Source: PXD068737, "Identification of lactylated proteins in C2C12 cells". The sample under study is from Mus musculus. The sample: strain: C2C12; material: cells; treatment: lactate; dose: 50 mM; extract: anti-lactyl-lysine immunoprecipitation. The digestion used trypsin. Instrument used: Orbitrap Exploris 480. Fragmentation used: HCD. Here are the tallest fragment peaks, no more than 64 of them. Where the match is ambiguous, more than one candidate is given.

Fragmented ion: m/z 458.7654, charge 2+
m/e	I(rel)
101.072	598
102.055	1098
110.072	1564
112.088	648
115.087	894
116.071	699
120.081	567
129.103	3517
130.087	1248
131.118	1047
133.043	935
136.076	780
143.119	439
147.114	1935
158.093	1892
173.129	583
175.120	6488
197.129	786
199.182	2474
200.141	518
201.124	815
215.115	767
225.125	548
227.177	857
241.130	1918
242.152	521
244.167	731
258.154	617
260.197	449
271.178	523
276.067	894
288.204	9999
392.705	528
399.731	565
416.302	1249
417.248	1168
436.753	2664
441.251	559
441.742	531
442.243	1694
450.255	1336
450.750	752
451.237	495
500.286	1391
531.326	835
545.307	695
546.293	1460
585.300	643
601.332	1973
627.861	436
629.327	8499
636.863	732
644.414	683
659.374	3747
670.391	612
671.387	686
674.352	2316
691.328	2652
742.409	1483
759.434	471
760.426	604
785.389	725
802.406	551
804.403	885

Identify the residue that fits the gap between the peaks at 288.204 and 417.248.
Measured gap 129.044 versus residue mass 129.043: a match to glutamate (E).

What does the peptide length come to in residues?
Residues: 7.

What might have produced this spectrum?
  TRLEEIR (confidence 0.99)

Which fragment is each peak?
y1 at 175.120; y2 at 288.204; y3 at 417.248; y4 at 546.293; y5 at 659.374; b2 at 258.154; b4 at 500.286; b5 at 629.327; b6 at 742.409; y1-NH3 at 158.093; y2-NH3 at 271.178; y6-NH3²⁺ at 399.731; b2-NH3 at 241.130; a5 at 601.332; precursor-NH3²⁺ at 450.255; immonium E at 102.055; immonium R-NH3 at 112.088

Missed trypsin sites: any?
The count is 1, after R2.